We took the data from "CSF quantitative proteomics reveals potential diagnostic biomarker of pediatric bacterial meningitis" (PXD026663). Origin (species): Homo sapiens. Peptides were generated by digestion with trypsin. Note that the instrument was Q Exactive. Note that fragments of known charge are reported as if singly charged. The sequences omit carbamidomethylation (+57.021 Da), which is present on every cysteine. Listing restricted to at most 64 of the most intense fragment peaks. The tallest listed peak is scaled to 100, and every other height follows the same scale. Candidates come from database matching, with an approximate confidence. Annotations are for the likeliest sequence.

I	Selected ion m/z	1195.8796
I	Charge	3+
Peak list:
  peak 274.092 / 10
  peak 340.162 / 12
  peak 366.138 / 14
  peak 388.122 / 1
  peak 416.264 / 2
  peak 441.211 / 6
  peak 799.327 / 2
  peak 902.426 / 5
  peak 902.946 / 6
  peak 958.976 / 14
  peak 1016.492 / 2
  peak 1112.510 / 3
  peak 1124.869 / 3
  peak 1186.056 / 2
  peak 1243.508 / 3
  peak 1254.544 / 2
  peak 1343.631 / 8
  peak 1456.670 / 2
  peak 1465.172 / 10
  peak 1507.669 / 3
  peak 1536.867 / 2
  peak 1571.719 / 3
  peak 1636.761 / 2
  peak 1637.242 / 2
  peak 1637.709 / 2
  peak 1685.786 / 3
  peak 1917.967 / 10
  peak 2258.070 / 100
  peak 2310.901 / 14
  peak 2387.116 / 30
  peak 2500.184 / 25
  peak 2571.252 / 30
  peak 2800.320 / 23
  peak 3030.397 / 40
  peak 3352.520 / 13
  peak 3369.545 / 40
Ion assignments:
ion	m/z
y3	416.264
y15^2	902.426
y16^2	958.976
y17^2	1016.492
y19	2258.070
y20	2387.116
y21	2500.184
y22	2571.252
y23^2	1343.631
y24	2800.320
y25^2	1465.172
y26	3030.397
y28^2	1636.761
y29	3369.545
y13-NH3	1571.719
y25-NH3^2	1456.670
y29-NH3	3352.520
PNQ internal	340.162
PNQT internal	441.211
Putative peptide: SEPNQTENDALEPEDLSQAAEQDEMRLELQR 90%
Modified residues: none
Monoisotopic mass: 3584.6173 Da
Mass error: -0.1 ppm
Matched intensity: 82%
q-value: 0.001
From protein: Somatostatin (SST, P61278)
Residues: 58-88
Precursor neutral mass: 3584.617 Da
Peptide ends: one end was not made by the enzyme